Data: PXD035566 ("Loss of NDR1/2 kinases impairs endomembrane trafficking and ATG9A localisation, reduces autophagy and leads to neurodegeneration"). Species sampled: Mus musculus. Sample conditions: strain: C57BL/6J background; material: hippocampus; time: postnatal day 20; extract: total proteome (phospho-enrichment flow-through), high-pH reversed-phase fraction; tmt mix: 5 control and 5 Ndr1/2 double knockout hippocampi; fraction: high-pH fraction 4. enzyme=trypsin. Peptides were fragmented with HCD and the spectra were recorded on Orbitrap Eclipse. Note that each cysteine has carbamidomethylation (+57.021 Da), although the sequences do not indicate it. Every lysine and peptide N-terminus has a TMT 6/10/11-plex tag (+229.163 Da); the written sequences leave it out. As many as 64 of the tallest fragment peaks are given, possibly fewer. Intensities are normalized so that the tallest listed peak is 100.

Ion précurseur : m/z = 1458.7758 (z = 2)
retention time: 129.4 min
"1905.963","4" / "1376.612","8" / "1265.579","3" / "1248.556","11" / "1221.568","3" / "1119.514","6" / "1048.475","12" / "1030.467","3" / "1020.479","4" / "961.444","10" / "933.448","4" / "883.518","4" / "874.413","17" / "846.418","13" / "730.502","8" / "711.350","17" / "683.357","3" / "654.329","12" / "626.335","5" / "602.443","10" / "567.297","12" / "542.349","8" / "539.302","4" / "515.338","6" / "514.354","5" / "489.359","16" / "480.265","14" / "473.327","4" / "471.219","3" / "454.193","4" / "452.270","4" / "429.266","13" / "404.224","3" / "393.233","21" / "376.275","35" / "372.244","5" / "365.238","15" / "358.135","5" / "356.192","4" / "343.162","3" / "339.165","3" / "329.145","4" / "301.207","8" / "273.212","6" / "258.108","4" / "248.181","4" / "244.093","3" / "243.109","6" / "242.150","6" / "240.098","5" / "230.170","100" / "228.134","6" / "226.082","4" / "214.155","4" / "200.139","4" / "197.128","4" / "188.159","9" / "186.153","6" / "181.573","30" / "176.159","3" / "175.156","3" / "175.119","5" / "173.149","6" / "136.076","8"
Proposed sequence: YSSSGYSSAEQINQDLNIQLLK (confidence 0.99)
Modifications: only the fixed ones; Molecular formula: C122[13C]8H208N30[15N]2O43; Theoretical neutral mass: 2915.5282 Da; Mass error: +3.0 ppm; Matched intensity: 74%; Cleavages seen: 15 of 21; Protein match: Protein FAM219A (Fam219a, Q9D772); Protein's organism: Mus musculus
Peak assignments: intact tag at 230.17, y1 at 376.28, b1 at 393.23, b6 at 874.41, b5 at 711.35, y2 at 489.36, a1 at 365.24, b2 at 480.27, a6 at 846.42, b4 at 654.33, b8 at 1048.48, b3 at 567.30, b10 at 1248.56, b7 at 961.44, y3 at 602.44, b11 at 1376.61, y4 at 730.50, Y immonium at 136.08, b9 at 1119.51, internal QI at 242.15, internal IN at 228.13, internal NQ at 243.11, internal NQD at 358.14, a4 at 626.34, internal EQ-H2O at 240.10, a3 at 539.30, internal QIN at 356.19, a2 at 452.27, internal AEQ at 329.15, a8 at 1020.48, internal EQ at 258.11, internal IN-CO at 200.14, a7 at 933.45, internal QI-CO at 214.16, a5 at 683.36, b8-H2O at 1030.47, internal QD at 244.09, internal DLN at 343.16, internal INQD at 471.22